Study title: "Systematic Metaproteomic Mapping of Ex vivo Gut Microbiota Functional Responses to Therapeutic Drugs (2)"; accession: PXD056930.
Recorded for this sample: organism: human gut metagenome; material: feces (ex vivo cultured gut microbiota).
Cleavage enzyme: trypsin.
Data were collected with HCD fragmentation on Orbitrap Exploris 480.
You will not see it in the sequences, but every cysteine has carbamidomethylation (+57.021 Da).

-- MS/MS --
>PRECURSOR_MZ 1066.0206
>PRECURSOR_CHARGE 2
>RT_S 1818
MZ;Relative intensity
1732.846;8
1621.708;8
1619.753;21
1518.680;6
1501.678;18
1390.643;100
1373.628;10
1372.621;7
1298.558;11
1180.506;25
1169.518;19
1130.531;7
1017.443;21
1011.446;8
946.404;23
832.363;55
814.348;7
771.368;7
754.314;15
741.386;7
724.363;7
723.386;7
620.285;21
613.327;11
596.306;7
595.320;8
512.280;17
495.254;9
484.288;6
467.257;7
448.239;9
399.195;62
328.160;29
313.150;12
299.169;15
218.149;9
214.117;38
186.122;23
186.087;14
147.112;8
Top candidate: NVNALTQPIYANPDGDEATK (very high)
Molecular formula: C91H143N25O34
Calculated mass: 2130.0229 Da
Precursor mass error: +1.7 ppm
Matched intensity: 82%
Cleavages seen: 13 of 19
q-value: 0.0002
Residues whose order the peaks leave open: N1-V2, P8-I9, P13-D14, G15-D16, E17-T19
Fragment matches: y(1)+ (147.11); int(NA) (186.09); a(2)+ (186.12); b(2)+ (214.12); int(NAL) (299.17); b(3)+ (328.16); b(4)+ (399.20); y(4)+ (448.24); a(5)+ (484.29); b(5)-NH3+ (495.25); b(5)+ (512.28); b(6)-H2O+ (595.32); b(6)-NH3+ (596.31); b(6)+ (613.33); y(6)+ (620.29); b(7)-NH3+ (724.36); b(7)+ (741.39); y(8)-H2O+ (814.35); y(8)+ (832.36); y(9)+ (946.40); y(10)+ (1017.44); y(11)+ (1180.51); y(13)-H2O+ (1372.62); y(13)-H2O+ iso1 (1373.63); y(13)+ (1390.64); y(14)-NH3+ (1501.68); y(15)+ (1619.75)